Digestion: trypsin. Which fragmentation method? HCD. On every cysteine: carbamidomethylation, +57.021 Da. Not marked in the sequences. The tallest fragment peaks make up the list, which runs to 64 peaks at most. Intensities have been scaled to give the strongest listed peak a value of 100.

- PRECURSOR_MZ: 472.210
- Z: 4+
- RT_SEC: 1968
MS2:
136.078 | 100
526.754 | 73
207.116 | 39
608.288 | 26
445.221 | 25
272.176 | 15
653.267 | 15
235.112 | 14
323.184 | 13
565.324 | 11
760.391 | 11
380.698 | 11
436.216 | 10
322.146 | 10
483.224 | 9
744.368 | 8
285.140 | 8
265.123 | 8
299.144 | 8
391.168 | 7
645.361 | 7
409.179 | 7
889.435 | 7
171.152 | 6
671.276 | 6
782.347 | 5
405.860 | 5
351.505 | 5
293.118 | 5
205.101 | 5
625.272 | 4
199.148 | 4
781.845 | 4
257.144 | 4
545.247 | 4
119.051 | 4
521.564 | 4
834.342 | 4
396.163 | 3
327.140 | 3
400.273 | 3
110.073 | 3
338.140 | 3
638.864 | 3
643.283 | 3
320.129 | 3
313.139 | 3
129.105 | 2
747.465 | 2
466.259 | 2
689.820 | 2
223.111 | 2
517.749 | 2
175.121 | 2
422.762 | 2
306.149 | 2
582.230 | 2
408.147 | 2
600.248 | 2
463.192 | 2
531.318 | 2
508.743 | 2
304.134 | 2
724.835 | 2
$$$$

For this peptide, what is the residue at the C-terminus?
R (arginine).

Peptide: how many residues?
16 residues long.

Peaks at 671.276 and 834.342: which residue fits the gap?
Subtraction gives 163.066, which matches the residue mass of tyrosine (Y) (163.063).

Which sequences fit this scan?
AYADSYYYEDGGMKPR
How sure: very strong, 99%

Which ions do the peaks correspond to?
175.121 is y1; 272.176 is y2; 400.273 is y3; 531.318 is y4; 645.361 is y6; 323.184 is y6²⁺; 760.391 is y7; 380.698 is y7²⁺; 889.435 is y8; 445.221 is y8²⁺; 526.754 is y9²⁺; 351.505 is y9³⁺; 608.288 is y10²⁺; 405.860 is y10³⁺; 689.820 is y11²⁺; 235.112 is b2; 306.149 is b3; 671.276 is b6; 834.342 is b7; 436.216 is y8-H2O²⁺; 517.749 is y9-H2O²⁺; 781.845 is y13-H2O²⁺; 653.267 is b6-H2O; 207.116 is a2; 643.283 is a6; 265.123 is int. YE-CO; 293.118 is int. YE; 299.144 is int. YY-CO; 327.140 is int. YY; 408.147 is int. YED; 136.078 is Y immonium; 782.347 is y13-H2O²⁺ iso1

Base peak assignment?
At m/z 136.078 the ion is Y immonium, which denotes the immonium ion of tyrosine.

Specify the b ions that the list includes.
b2, b3, b6 and b7.

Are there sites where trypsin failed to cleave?
None.